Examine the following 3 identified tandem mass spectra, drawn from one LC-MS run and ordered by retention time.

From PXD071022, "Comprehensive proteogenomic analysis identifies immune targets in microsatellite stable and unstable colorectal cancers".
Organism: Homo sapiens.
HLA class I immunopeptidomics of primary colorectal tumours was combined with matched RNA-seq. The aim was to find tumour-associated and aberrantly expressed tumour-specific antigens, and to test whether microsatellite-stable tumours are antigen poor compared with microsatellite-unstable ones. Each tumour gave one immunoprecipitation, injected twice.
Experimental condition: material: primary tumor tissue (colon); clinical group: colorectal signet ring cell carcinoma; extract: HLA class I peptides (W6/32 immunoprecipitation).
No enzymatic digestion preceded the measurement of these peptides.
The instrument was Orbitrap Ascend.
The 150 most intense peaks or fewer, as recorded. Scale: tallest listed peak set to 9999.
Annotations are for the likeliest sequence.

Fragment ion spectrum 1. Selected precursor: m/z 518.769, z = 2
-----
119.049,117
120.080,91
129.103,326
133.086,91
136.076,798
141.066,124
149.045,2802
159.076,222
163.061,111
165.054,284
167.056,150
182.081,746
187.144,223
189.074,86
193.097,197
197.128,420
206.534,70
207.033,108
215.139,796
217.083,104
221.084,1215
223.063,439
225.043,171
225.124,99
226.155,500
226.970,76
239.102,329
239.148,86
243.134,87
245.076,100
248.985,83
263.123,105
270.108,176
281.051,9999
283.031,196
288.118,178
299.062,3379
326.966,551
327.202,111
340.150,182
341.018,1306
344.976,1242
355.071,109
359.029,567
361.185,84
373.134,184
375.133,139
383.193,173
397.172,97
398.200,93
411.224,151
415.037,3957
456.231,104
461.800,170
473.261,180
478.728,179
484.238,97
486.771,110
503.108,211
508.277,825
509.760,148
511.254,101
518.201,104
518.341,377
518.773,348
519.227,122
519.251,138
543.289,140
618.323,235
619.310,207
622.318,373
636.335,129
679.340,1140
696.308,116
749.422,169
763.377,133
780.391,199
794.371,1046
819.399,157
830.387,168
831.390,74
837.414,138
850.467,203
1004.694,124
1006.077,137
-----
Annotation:
| m/z | ion |
|---|---|
| 182.081 | y1 |
| 411.224 | y3 |
| 508.277 | y4 |
| 636.335 | y5 |
| 749.422 | y6 |
| 850.467 | y7 |
| 288.118 | b3 |
| 618.323 | y5-H2O |
| 619.310 | y5-NH3 |
| 270.108 | b3-H2O |
| 383.193 | b4-H2O |
| 511.254 | b5-H2O |
| 159.076 | a2 |
| 509.760 | precursor-H2O++ |
| 518.773 | precursor++ |
| 136.076 | immonium Y |
Rank 1: GETLQPKTY
Chance of being right: 90%
Bond coverage: 6 of 8
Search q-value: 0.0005
Observed mass: 1035.523 Da
Order taken from the database: G1-E2, K7-T8
Another precursor seems to contribute: ELDGPKGTGY/2 at m/z 518.75, with y2 239.102, b2 243.134, y3 340.150, y4 397.172, y6 622.318, y7 679.340, y8 794.371

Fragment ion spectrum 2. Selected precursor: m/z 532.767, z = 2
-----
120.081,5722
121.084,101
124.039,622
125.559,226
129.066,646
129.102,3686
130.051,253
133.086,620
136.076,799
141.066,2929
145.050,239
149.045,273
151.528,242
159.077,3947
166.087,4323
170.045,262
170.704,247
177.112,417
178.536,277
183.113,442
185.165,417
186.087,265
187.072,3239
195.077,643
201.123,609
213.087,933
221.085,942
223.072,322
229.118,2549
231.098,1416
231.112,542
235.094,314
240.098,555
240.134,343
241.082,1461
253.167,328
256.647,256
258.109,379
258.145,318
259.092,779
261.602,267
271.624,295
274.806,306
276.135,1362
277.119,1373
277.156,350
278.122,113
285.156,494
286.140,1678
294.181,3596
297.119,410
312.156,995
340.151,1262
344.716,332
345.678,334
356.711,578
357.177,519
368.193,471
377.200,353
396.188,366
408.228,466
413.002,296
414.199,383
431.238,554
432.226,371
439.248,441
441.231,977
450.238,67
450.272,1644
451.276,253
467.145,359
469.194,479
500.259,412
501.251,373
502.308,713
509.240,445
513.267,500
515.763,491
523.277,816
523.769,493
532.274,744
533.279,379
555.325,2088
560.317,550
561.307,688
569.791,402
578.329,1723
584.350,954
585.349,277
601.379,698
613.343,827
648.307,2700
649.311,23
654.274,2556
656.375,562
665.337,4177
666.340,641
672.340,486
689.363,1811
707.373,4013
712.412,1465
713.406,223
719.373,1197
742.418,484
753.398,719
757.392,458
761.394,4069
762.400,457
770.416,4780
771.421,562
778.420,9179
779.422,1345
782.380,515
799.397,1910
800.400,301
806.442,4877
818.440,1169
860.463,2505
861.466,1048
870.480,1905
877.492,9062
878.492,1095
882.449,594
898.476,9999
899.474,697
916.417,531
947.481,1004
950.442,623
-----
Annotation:
| m/z | ion |
|---|---|
| 166.087 | y1 |
| 294.181 | y2 |
| 450.272 | y4 |
| 578.329 | y5 |
| 707.373 | y6 |
| 806.442 | y7 |
| 259.092 | b2 |
| 277.156 | y2-NH3 |
| 561.307 | y5-NH3 |
| 689.363 | y6-H2O |
| 345.678 | y6-NH3++ |
| 241.082 | b2-H2O |
| 340.151 | b3-H2O |
| 469.194 | b4-H2O |
| 654.274 | b6-H2O |
| 231.098 | a2 |
| 285.156 | int QGV |
| 357.177 | int VEQ |
| 414.199 | int VEQG |
| 120.081 | immonium F |
| 121.084 | immonium F isotope |
| 451.276 | y4 isotope |
Rank 1: EEVEQGVKF
Chance of being right: 99%
Bond coverage: 6 of 8
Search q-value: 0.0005
Observed mass: 1063.519 Da
Order taken from the database: G6-V7
Another precursor seems to contribute: GEVLRTNQF/2 at m/z 532.28, with b2 187.072, b3 286.140, y4 509.240, b5 555.325, b6 656.375, y5 665.337, b7 770.416, y6 778.420, y7 877.492, b8 898.476

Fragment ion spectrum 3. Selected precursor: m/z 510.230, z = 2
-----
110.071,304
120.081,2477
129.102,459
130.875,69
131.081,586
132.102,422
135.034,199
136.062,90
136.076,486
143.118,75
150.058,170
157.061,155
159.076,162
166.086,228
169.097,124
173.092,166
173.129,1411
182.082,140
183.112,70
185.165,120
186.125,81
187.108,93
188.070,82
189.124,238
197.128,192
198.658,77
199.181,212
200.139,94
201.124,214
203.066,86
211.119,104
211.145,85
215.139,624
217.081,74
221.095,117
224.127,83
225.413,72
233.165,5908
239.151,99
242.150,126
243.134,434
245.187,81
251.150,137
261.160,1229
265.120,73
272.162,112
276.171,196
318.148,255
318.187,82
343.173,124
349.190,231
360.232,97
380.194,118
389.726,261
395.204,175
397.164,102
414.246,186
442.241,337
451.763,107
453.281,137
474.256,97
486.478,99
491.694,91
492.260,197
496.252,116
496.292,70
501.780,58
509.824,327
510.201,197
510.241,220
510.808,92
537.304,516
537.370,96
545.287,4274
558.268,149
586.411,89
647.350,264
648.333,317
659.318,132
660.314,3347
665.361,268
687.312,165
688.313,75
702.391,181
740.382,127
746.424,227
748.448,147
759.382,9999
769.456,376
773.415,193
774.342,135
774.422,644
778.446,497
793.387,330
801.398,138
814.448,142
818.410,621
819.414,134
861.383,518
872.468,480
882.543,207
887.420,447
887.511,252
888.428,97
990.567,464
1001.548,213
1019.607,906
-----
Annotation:
| m/z | ion |
|---|---|
| 150.058 | y1 |
| 221.095 | y2 |
| 349.190 | y3 |
| 496.252 | y4 |
| 659.318 | y5 |
| 774.342 | y6 |
| 861.383 | y7 |
| 159.076 | b2 |
| 131.081 | a2 |
| 120.081 | immonium F |
| 136.076 | immonium Y |
Rank 1: SASDYFKAM
Chance of being right: 90%
Bond coverage: 7 of 8
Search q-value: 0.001
Observed mass: 1018.445 Da
Order taken from the database: S1-A2
Another precursor seems to contribute: FIVDARPAM/2 at m/z 510.27, with b2 261.160, y3 318.148, y5 545.287, y6 660.314, b6 702.391, y7 759.382, y8 872.468